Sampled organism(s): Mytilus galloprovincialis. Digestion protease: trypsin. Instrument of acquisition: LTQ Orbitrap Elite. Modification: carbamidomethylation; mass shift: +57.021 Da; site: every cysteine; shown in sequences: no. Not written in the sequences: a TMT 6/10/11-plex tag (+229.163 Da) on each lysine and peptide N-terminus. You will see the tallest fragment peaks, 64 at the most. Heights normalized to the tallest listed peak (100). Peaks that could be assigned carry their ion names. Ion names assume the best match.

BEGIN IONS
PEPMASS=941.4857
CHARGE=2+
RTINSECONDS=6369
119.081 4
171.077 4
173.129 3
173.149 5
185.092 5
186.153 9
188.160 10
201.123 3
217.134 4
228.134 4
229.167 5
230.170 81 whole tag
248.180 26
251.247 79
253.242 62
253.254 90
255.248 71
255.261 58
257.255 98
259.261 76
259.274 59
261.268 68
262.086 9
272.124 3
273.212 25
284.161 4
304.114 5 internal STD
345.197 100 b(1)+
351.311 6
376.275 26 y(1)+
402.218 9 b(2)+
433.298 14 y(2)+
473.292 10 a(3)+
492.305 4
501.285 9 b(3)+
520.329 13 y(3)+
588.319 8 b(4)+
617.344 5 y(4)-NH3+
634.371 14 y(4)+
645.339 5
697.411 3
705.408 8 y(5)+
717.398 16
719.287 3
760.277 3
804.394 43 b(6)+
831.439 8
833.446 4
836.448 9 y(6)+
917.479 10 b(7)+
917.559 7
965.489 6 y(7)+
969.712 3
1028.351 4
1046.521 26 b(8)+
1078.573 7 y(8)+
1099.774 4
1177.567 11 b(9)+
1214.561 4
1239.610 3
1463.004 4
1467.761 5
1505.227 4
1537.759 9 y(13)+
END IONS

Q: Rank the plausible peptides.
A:
1. N[Deamidated]GVSTDIEMANSGK - secure, 99%